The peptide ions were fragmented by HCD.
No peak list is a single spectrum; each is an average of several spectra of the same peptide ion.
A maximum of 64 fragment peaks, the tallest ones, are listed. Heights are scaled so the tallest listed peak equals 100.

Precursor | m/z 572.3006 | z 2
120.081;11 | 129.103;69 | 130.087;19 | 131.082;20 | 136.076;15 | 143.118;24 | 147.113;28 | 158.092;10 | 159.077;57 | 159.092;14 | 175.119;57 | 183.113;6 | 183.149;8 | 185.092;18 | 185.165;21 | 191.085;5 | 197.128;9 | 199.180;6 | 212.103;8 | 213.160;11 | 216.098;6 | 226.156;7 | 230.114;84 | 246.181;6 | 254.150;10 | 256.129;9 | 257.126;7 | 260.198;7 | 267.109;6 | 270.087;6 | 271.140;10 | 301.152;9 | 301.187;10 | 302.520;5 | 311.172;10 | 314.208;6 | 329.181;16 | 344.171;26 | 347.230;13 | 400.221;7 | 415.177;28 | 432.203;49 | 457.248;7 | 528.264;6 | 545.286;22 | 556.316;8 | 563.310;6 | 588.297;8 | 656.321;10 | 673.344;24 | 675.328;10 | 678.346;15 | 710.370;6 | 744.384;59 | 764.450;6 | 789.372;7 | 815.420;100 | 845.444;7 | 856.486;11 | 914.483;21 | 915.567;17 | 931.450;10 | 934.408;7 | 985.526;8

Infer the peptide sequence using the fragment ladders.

Given a precursor m/z of 572.3006 and a charge of 2+, the neutral mass equals 1142.587 Da.

Series: y; read from: C-terminus; start: water plus a proton (19.018):
y1 175.119: +156.101 = R
y3 432.203: +257.084 = a gap that may be E + Q (this step gives no order)
y4 545.286: +113.083 = L/I
y5 673.344: +128.058 = Q
y6 744.384: +71.040 = A
y7 815.420: +71.036 = A
y8 914.483: +99.063 = V
y9 985.526: +71.043 = A
Subtract the last y ion from the whole peptide (MH+): 158.07 = a gap that may be A + S, or G + T (this step gives no order)

b-ion series, N-terminus onward, starting at 1.007 (a proton):
b2 159.077: +158.070 = a gap that may be A + S, or G + T (this step gives no order)
b3 230.114: +71.037 = A
b4 329.181: +99.067 = V
b5 400.221: +71.040 = A

What the steps support is <158.070>AVAAQL<257.084>R; they leave the rest open. L stands for leucine or isoleucine, which have the same mass.

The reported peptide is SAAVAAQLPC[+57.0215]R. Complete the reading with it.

- SA: calculated 158.069, observed 158.070
- PC[+57.0215]: calculated 257.083, observed 257.084
The whole peptide comes to 1142.587 Da, against 1142.587 measured.

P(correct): 0.99
Fragment ions: a2+ at 131.082; y1-NH3+ at 158.092; b2+ at 159.077; y1+ at 175.119; b3-H2O+ at 212.103; b3+ at 230.114; int. AAQ at 271.140; a4+ at 301.187; b4-H2O+ at 311.172; b4+ at 329.181; b5+ at 400.221; y3-NH3+ at 415.177; y3+ at 432.203; y4-NH3+ at 528.264; y4+ at 545.286; y5-NH3+ at 656.321; y5+ at 673.344; y6+ at 744.384; y7+ at 815.420; y8+ at 914.483; y9+ at 985.526